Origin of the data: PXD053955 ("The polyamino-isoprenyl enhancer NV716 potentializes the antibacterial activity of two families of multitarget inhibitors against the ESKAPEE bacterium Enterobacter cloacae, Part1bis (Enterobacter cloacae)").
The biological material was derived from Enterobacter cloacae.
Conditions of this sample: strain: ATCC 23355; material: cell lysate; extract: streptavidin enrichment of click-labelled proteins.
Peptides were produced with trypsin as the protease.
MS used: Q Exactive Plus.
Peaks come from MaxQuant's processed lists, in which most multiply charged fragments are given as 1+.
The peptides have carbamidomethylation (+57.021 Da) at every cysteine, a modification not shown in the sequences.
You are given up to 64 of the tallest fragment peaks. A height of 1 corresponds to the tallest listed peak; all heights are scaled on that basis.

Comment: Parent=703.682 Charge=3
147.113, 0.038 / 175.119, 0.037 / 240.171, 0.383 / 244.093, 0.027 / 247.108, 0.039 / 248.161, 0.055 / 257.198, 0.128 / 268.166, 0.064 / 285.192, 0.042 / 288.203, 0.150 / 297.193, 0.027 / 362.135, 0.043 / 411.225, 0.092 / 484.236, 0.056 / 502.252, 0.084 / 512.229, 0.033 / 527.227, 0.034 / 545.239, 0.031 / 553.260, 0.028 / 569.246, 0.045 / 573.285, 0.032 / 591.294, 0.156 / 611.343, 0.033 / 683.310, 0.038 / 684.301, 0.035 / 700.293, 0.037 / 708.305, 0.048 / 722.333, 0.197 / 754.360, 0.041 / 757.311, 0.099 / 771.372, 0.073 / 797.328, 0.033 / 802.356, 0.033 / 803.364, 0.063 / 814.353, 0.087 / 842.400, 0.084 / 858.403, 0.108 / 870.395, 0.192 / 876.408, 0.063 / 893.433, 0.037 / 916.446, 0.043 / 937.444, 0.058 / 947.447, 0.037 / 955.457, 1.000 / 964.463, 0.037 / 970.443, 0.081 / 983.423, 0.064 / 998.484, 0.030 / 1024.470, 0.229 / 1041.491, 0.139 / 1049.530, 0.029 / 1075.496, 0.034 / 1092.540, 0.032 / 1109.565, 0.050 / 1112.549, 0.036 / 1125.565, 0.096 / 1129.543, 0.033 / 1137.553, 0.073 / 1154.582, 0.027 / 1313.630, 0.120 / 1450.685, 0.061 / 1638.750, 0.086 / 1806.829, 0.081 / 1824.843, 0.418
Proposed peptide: K[Carbamyl]ISVMGHGMGIPSCSIYTK
Reliability: fairly high, 85%
Competing matches: [Carbamyl]-KISVMGHGMGIPSCSIYTK [very low, 5%]
These differ only in where the modification sits.
Mods: carbamylation on K1; Share of listed intensity explained: 54%; Source protein: Purine nucleoside phosphorylase DeoD-type (deoD, A0A144DXX3); Location: 57-75; Taxon: Enterobacter cloacae; Precursor neutral mass: 2108.024 Da; Stretches of unproven order: K1-I2, S3-V4, G8-M9, S15-I16
Ions assigned (first sequence): [(147.113, "y1"), (248.161, "y2"), (411.225, "y3"), (611.343, "y5"), (771.372, "y6"), (858.403, "y7"), (955.457, "y8"), (1125.565, "y10"), (1313.630, "y12"), (1450.685, "y13"), (754.360, "y14(2+)"), (1638.750, "y15"), (1824.843, "y17"), (285.192, "b2"), (1041.491, "b10"), (1154.582, "b11"), (937.444, "y8-H2O"), (1806.829, "y17-H2O"), (268.166, "b2-NH3"), (1024.470, "b10-NH3"), (1137.553, "b11-NH3"), (257.198, "a2"), (545.239, "int PSCSI"), (708.305, "int PSCSIY")]